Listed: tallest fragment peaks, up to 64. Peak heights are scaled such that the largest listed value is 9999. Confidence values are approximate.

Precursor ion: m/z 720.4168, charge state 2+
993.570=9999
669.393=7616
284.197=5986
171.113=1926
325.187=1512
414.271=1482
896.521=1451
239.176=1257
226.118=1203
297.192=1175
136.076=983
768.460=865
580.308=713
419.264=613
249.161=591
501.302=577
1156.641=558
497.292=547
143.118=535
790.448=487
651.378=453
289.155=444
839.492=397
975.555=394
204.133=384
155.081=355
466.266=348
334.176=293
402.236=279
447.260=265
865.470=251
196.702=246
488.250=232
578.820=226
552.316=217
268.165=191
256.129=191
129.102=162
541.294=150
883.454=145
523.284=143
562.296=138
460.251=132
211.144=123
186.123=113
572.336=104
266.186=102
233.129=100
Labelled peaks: 129.102: y1-H2O; 136.076: imm. Y; 143.118: a2; 155.081: internal-PG; 171.113: b2; 186.123: y2-H2O; 204.133: y2; 211.144: internal-PI; 226.118: internal-PGA; 256.129: internal-PAS; 266.186: b3-H2O; 268.165: internal-AVP; 284.197: b3; 325.187: internal-PGAV; 414.271: y4; 419.264: a4; 447.260: b4; 466.266: internal-PASPI; 497.292: y11++; 501.302: y5; 523.284: internal-PASPIG; 572.336: y6; 578.820: y12++; 651.378: y7-H2O; 669.393: y7; 768.460: y8; 839.492: y9; 896.521: y10; 975.555: y11-H2O; 993.570: y11; 1156.641: y12
Top candidate: GLLYPGAVPASPIGK (confident, 99%)
Mods: none; Precursor mass error: +0.4 ppm; Explained intensity: 85%; Bonds covered: 11 of 14; Source protein: beta-glucosidase (SMACR_03085, A0A8S8ZG12); Residues: 367-381; Order taken from the database: G1-L2, P12-I13, G14-K15

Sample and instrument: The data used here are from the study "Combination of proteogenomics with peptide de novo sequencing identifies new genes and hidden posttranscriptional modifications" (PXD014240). The sample was taken from Sordaria macrospora. Conditions of this sample: strain: R19027 (wild type); genotype: wild type; genome: PRJNA391581; material: mycelium; time: 7 days; medium: BMM liquid medium; method: trypsin digestion, pH 8. Protein cleavage by trypsin.